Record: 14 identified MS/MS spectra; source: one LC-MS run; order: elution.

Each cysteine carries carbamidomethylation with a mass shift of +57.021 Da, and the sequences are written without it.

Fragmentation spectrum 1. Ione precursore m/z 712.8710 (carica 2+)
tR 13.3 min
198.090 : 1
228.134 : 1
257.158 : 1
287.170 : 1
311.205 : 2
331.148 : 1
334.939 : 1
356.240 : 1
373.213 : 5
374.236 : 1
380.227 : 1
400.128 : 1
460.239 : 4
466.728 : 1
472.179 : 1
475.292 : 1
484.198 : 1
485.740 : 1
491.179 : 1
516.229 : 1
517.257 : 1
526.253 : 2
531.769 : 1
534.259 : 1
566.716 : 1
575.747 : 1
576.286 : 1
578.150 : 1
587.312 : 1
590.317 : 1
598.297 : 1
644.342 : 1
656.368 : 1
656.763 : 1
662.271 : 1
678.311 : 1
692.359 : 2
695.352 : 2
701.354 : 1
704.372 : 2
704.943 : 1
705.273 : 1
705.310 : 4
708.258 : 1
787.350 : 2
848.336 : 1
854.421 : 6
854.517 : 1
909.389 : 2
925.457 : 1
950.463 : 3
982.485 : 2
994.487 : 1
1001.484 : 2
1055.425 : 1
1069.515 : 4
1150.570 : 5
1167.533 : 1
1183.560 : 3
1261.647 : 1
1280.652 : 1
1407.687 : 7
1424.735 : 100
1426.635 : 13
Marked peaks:
mz,ion
257.158,y2-H2O
374.236,y3
466.728,b9-H2O++
475.292,y4
517.257,b10-H2O++
526.253,b10++
590.317,y5
704.372,precursor-NH3++
854.421,y7
925.457,y8
950.463,b9
982.485,y9
1069.515,y10
1150.570,b11
1183.560,y11
1424.735,precursor
Possible identities:
#1 KLNSGAYTDTVQK, 0.90
Elemental formula: C61H101N17O22
Order not fixed by the main ion series: K1-L2, Y7-T8, Q12-K13

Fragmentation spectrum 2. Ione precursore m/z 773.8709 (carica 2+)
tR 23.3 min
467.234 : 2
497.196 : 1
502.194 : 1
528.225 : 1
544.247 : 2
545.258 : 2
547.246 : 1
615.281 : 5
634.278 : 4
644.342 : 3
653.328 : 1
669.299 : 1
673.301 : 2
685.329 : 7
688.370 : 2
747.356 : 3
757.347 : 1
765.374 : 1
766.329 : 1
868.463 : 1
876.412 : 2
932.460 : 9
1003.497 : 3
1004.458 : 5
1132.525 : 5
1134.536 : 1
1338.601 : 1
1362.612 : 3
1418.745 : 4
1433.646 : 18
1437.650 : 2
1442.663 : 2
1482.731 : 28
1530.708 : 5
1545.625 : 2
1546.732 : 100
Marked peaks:
mz,ion
544.247,b5
615.281,b6
688.370,y6
868.463,y8-CH4SO
932.460,y8
1003.497,y9
1132.525,y10
1433.646,y13
1546.732,precursor
Possible identities:
#1 IPGM[+15.9949]EAPM[+15.9949]SQAQVR, 0.90
Elemental formula: C63H107N19O22S2
Order not fixed by the main ion series: P2-M4, P7-M8, S9-R14

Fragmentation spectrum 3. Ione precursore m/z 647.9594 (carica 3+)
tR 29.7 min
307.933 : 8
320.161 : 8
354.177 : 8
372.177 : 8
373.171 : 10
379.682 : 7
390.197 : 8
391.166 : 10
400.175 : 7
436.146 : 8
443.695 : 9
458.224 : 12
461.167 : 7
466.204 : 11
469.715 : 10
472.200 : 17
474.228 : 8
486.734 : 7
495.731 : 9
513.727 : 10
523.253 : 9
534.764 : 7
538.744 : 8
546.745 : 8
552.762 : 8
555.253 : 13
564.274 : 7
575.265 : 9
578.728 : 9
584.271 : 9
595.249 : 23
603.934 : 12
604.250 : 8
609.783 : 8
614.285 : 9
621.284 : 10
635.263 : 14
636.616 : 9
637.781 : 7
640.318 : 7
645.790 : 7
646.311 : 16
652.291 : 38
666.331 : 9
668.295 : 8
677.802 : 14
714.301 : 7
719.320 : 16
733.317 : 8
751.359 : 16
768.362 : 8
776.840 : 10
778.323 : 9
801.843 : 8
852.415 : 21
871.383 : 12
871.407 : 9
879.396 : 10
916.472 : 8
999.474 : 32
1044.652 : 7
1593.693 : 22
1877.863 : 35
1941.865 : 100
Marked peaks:
mz,ion
373.171,y3-NH3
390.197,y3
466.204,internal EQHA
472.200,b8++
635.263,y5-NH3
645.790,b11++
652.291,y5
677.802,y11++
719.320,b12++
733.317,y12-NH3++
751.359,y6
776.840,b13++
852.415,y7
879.396,b8-CH4SO
999.474,y8
1593.693,y13-H2O
1941.865,precursor
Possible identities:
#1 SDKEQHAM[+15.9949]FTVFDENK, 0.90
Elemental formula: C83H124N22O30S
Order not fixed by the main ion series: S1-Q5, H6-M8, E14-K16

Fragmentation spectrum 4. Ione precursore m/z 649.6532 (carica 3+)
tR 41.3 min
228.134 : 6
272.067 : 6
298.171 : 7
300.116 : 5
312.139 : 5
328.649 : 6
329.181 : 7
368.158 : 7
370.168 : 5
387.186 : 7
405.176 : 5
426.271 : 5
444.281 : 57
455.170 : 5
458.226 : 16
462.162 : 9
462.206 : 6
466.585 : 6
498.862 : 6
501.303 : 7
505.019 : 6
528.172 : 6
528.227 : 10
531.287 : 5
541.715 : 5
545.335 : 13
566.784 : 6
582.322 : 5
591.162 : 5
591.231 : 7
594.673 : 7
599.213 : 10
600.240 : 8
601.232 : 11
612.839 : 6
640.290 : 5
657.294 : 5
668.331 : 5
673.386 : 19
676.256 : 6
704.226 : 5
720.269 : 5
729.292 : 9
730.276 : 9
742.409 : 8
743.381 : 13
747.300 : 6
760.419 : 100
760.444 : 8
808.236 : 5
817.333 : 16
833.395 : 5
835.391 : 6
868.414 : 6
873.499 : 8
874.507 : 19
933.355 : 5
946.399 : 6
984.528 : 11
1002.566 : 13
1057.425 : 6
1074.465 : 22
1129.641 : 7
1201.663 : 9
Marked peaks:
mz,ion
329.181,internal QIS
387.186,internal GEVT
426.271,y4-H2O
444.281,y4
458.226,b5
545.335,y5
600.240,b6-H2O
673.386,y6
729.292,b7-H2O
742.409,y7-H2O
743.381,y7-NH3
747.300,b7
760.419,y7
873.499,y8
946.399,b9
984.528,y9-NH3
1057.425,b10-NH3
1074.465,b10
1129.641,y10
Possible identities:
#1 AGEVTCEAQQISQTPVTK, 0.99
Elemental formula: C80H135N23O31S
Order not fixed by the main ion series: A1-T5, C6-E7, P15-K18

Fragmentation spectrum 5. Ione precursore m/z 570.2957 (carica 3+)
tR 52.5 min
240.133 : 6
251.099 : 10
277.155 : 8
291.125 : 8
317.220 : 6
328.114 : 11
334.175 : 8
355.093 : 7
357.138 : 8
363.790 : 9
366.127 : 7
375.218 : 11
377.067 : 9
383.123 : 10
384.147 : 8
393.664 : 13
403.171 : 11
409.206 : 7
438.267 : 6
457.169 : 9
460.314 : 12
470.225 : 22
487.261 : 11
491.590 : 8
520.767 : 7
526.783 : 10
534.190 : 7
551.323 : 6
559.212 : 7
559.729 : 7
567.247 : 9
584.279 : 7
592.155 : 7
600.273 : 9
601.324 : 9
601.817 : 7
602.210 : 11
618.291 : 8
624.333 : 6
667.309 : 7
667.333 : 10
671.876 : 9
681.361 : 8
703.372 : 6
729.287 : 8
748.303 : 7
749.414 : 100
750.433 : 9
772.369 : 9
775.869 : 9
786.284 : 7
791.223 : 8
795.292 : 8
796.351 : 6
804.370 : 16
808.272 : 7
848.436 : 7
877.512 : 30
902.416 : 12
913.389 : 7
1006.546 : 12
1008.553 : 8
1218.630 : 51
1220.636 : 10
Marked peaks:
mz,ion
317.220,y3
328.114,internal DPD
375.218,y7++
470.225,internal PDEK
667.333,y12++
749.414,y7
877.512,y8
1006.546,y9
1218.630,y11
Possible identities:
#1 VIYDPDEKFEVGVAK, 0.90
Elemental formula: C79H121N17O25
Order not fixed by the main ion series: V1-Y3, P5-D6, F9-G12, V13-K15

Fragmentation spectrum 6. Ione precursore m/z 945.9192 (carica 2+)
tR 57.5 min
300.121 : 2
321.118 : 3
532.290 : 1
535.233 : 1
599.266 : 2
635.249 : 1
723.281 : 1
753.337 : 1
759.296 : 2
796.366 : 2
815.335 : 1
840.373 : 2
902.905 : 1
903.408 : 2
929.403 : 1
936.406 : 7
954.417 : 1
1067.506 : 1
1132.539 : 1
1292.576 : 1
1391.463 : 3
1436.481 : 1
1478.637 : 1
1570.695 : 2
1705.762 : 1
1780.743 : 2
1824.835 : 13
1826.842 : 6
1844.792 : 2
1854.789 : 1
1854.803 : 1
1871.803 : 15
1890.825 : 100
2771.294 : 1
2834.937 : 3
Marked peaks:
mz,ion
300.121,b3
599.266,b6
759.296,b7
796.366,y13++
1132.539,y9
1292.576,y10
1478.637,y12
1890.825,precursor
Possible identities:
#1 SPDLGECTEELEQVER, 0.90
Elemental formula: C76H123N21O33S
Order not fixed by the main ion series: S1-D3, G5-E6, T8-R16

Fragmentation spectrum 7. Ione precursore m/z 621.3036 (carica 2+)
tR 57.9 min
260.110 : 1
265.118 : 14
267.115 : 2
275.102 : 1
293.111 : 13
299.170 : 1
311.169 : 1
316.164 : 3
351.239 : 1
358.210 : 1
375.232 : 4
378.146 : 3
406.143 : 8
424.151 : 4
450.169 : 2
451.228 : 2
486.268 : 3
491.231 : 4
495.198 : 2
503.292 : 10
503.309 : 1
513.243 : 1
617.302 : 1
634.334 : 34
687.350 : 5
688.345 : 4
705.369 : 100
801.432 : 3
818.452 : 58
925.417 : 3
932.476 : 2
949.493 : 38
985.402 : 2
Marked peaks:
mz,ion
265.118,a2
275.102,b2-H2O
293.111,b2
358.210,y3-NH3
375.232,y3
406.143,b3-H2O
424.151,b3
486.268,y4-NH3
503.292,y4
617.302,y5-NH3
634.334,y5
688.345,y6-NH3
705.369,y6
801.432,y7-NH3
818.452,y7
949.493,y8
Possible identities:
#1 EYMIAMQSLR, 0.99
Elemental formula: C53H88N14O16S2
Order not fixed by the main ion series: E1-Y2, S8-R10

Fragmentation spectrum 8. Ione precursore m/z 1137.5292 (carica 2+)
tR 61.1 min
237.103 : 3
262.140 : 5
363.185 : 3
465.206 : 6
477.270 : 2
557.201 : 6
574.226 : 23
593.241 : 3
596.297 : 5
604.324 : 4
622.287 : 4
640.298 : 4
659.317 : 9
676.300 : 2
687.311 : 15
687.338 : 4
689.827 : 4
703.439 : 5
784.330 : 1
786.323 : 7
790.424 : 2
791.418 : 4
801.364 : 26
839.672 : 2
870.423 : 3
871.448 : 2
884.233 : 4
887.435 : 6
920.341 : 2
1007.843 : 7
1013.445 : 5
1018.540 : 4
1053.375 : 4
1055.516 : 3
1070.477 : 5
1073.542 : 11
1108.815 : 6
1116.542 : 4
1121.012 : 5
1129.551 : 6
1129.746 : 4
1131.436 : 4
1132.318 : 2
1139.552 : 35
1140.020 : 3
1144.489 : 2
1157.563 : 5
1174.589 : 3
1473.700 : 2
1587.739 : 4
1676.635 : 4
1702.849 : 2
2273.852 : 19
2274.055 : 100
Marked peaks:
mz,ion
262.140,y2
363.185,y3
557.201,b5-NH3
574.226,b5
604.324,y5
659.317,a6
687.311,b6
784.330,b7-NH3
790.424,y7
1073.542,y10
1157.563,y11-NH3
1174.589,y11
1473.700,y14
1587.739,y15
2274.055,precursor
Possible identities:
#1 NCDLAINPDSTGPESVQLTDK, 0.99
Elemental formula: C93H152N26O38S
Order not fixed by the main ion series: N1-A5, P8-S10, G12-E14, S15-V16, Q17-L18, D20-K21

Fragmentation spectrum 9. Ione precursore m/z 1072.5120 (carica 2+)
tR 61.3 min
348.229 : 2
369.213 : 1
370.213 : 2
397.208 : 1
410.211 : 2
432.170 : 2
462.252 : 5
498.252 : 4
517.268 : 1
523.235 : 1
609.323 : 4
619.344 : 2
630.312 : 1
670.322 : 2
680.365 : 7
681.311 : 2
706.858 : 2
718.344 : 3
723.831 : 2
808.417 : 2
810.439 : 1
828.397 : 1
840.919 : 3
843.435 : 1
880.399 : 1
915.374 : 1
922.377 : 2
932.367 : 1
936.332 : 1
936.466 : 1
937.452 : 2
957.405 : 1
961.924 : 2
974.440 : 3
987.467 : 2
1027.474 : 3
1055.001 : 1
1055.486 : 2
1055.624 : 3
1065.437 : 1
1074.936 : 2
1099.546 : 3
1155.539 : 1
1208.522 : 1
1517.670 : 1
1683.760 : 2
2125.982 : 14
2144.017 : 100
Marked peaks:
mz,ion
369.213,b4-H2O
462.252,y4
498.252,b5-H2O
609.323,y5
630.312,b6
680.365,y6
808.417,y7
936.466,y8
957.405,b9-NH3
974.440,b9
1027.474,b10-H2O
1099.546,y9
1208.522,b11
1517.670,b14-H2O
2144.017,precursor
Possible identities:
#1 TATIENSQEAYQQAFDISK, 0.90
Elemental formula: C92H142N24O35
Order not fixed by the main ion series: T1-N6, S7-E9, D16-K19

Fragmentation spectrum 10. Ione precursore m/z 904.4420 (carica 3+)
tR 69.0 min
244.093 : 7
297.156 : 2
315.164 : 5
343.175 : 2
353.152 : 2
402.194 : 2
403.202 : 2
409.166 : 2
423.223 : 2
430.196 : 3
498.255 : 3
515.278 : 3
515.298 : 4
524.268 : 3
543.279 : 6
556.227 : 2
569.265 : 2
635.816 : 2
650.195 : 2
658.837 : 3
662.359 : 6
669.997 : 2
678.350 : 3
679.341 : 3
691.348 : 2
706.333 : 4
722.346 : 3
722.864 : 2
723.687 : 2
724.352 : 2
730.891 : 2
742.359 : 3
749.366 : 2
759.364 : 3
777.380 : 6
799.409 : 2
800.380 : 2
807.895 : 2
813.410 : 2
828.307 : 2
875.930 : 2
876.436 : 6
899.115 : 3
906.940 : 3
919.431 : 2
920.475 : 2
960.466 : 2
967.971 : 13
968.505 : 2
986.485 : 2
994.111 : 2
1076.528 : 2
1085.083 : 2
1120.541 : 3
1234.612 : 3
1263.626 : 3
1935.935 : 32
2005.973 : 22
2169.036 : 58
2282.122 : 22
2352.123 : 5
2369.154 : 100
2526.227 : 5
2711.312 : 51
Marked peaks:
mz,ion
244.093,b3
403.202,y3-NH3
430.196,b5
515.278,a6
543.279,b6
569.265,b12-H2O++
662.359,y5
678.350,a7
706.333,b7
722.346,y11++
759.364,b8-H2O
777.380,b8
875.930,y14++
919.431,y15++
967.971,b18++
1076.528,y18-NH3++
1234.612,y21++
2005.973,y17
2169.036,y18
2282.122,y19
2352.123,y20-NH3
2369.154,y20
2711.312,precursor
Possible identities:
#1 GEGVSLYAPSHGLQEVYFDKNSWK, 0.90
Elemental formula: C124H179N31O38
Order not fixed by the main ion series: G1-G3, H11-L13, Q14-F18, K20-K24

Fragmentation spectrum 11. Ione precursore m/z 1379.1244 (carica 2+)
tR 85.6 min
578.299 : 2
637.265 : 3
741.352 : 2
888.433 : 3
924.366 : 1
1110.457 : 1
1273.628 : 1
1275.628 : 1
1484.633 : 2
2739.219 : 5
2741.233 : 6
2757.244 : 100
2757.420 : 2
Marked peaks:
mz,ion
578.299,y5
637.265,b5
741.352,y6
888.433,y7
924.366,b8
1273.628,y11
1484.633,b13
2757.244,precursor
Possible identities:
#1 ACIEYASENADFIGNTLFYNM[+15.9949]IGK, 0.90
Elemental formula: C122H181N29O40S2
Order not fixed by the main ion series: A1-Y5, A6-E8, N9-I13, G14-L17, N20-K24

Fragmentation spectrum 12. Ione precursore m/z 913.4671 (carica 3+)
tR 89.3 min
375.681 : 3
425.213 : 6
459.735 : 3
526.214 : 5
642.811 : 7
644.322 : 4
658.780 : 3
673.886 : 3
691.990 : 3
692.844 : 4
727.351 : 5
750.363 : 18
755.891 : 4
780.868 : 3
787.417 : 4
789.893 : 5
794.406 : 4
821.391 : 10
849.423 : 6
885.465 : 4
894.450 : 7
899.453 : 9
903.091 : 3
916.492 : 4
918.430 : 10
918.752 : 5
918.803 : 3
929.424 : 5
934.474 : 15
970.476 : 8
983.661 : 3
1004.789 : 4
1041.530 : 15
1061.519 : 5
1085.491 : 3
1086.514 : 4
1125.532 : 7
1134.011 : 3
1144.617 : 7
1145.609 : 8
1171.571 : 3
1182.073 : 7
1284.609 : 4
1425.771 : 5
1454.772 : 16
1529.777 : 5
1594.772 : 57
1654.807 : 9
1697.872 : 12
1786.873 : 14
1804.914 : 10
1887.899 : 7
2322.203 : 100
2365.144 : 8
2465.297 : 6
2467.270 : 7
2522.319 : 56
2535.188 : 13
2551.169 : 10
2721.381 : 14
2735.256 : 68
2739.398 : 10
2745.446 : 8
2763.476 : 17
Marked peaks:
mz,ion
375.681,b6++
425.213,internal PNVN
642.811,y11++
750.363,b6
821.391,b7
849.423,b15++
894.450,y16-NH3++
899.453,y7
934.474,b8
970.476,y8
1041.530,y9
1144.617,b10
1284.609,y11
1454.772,b13
1594.772,y14
1697.872,b15
1786.873,y16-H2O
1804.914,y16
2465.297,y22
Possible identities:
#1 SWPEHLALPLPNVNEAAM[+15.9949]LDYTLK, 0.90
Elemental formula: C125H192N30O37S
Order not fixed by the main ion series: S1-W2, P3-L6, P9-L10, P11-V13, N14-E15, M18-K24

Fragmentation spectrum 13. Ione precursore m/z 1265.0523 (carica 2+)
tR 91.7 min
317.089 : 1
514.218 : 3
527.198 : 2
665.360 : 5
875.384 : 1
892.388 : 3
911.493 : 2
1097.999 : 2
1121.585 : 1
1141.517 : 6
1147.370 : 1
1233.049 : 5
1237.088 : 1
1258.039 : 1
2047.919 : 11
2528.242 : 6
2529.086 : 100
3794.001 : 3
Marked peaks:
mz,ion
317.089,b3-H2O
665.360,y5
892.388,b8
911.493,y7
1097.999,y18++
1141.517,y19++
1233.049,precursor-CH4SO++
2047.919,y17
2529.086,precursor
Possible identities:
#1 SCSFPEALDYGDM[+15.9949]EFVDIVYR, 0.90
Elemental formula: C112H161N25O38S2
Order not fixed by the main ion series: S1-C2, P5-L8, D9-E14, F15-V16, D17-R21

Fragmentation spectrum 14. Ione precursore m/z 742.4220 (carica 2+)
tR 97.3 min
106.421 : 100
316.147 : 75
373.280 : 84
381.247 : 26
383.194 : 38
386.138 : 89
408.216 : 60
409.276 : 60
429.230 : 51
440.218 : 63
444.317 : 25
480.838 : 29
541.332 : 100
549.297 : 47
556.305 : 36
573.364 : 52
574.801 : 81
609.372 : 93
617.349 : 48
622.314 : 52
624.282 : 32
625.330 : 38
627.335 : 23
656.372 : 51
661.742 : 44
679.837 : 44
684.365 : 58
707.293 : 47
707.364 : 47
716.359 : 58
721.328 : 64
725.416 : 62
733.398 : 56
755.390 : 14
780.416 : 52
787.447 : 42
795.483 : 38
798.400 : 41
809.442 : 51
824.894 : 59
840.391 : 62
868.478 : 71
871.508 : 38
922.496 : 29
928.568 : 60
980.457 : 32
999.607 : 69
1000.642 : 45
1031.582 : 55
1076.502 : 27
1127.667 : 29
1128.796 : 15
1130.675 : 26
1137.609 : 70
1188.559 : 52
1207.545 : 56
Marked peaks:
mz,ion
373.280,y3
444.317,y4
573.364,y5
798.400,b9
928.568,y8
999.607,y9
1127.667,y11
Possible identities:
#1 ADGLGAAELLEAILK, 0.90
Elemental formula: C66H114N16O22
Order not fixed by the main ion series: A1-L4, G5-A6, E8-L9, I13-K15

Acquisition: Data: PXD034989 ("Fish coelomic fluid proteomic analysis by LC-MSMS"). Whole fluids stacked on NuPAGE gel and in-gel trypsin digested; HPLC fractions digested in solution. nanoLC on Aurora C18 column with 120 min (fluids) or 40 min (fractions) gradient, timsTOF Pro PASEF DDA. enzyme=trypsin. Data were collected on timsTOF Pro.